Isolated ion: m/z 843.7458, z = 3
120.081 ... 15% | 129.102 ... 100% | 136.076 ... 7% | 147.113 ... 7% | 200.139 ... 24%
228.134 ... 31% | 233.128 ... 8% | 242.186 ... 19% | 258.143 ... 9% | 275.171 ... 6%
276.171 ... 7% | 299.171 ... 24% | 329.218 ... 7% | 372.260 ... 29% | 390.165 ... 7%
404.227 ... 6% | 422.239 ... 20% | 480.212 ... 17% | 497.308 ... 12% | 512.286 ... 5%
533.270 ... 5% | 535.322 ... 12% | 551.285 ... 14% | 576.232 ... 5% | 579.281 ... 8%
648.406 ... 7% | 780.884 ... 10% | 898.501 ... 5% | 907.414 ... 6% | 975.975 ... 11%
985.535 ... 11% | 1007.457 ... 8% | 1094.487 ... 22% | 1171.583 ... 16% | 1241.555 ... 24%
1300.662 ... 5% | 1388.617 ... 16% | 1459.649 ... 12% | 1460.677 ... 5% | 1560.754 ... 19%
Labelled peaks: imm(F) (120.081); y1-18 (129.102); imm(Y) (136.076); y1 (147.113); b2 (242.186); y2-17 (258.143); y2 (275.171); b3 (329.218); internal PYE (390.165); y3-18 (404.227); y3 (422.239); b4 (480.212); y4 (535.322); a5 (551.285); internal PYEGE (576.232); b5 (579.281); y5 (648.406); y13^2+ (780.884); y7 (898.501); y16^2+ (975.975); y8 (985.535); y13 (1560.754)
Likeliest peptide: LKSC[Trioxidation]VDFKPYEGESSYIIFQK
Posterior probability: 90%
Formula: C115H173N25O37S; Explained intensity: 55%; Bond coverage: 12 of 20; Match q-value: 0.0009; Source protein: Meprin A subunit alpha (Mep1a, P28825); Position in protein: 103-123; Organism: Mus musculus; Order taken from the database: L1-K2, D6-K8, P9-E13, S15-Y16

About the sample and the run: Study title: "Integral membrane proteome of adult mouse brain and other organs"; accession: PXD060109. The origin of the sample is Mus musculus. The sample: genotype: wild type; material: kidney; extract: integral membrane fraction (carbonate-extracted); time: adult. Digestion of the proteins employed trypsin.